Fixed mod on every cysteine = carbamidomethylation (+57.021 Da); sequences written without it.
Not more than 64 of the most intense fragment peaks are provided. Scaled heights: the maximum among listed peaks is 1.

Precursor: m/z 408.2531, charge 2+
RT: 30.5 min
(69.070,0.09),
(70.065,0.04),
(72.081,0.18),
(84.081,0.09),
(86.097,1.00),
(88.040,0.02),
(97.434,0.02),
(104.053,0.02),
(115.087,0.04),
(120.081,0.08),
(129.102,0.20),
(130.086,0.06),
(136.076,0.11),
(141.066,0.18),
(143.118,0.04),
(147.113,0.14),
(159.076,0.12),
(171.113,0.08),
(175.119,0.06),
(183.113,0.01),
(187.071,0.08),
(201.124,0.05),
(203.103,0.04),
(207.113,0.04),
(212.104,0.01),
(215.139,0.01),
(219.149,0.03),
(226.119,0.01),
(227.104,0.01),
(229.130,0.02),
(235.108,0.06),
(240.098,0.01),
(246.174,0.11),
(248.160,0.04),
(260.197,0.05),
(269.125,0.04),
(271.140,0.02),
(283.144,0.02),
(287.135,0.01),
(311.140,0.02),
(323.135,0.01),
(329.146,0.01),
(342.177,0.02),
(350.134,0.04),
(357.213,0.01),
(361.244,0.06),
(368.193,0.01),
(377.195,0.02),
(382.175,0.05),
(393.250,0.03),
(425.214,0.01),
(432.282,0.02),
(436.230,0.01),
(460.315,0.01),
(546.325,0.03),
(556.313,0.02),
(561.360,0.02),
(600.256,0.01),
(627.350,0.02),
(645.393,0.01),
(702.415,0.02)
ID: IGVNATLK
Probability correct: 0.99
Molecular formula: C36H66N10O11 | Theoretical neutral mass: 814.4913 Da | Precursor error: +0.5 ppm | Cleavages seen: 7 of 7 | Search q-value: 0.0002 | From protein: Uncharacterized protein (LOC112282460, A9TM36) | Measured neutral mass: 814.492 Da | Residues the ladder does not order: none
Fragment ions: 147.113 = y1 +K, 260.197 = y2 +L, 361.244 = y3 +T, 432.282 = y4 +A, 546.325 = y5 +N, 645.393 = y6 +V, 702.415 = y7 +G, 171.113 = b2 +IG, 556.313 = b6, 129.102 = y1-H2O, 130.086 = y1-NH3, 143.118 = a2, 215.139 = int(TL), 269.125 = int(NAT-H2O), 271.140 = int(GVN), 287.135 = int(NAT), 342.177 = int(GVNA), 72.081 = imm. V, 84.081 = imm. K-NH3, 86.097 = imm. L/I

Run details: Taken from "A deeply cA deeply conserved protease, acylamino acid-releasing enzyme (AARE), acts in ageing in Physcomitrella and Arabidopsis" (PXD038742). Protonema extracts; anti-GFP (GFP-Trap) immunoprecipitation of Citrine-tagged AARE; SDS-PAGE band excision or on-bead trypsin digestion, C18 StageTips; nanoLC-MS/MS on Orbitrap Q Exactive Plus; Mascot and MaxQuant label-free quantification. Sample conditions: organism: Physcomitrella patens. enzyme=trypsin.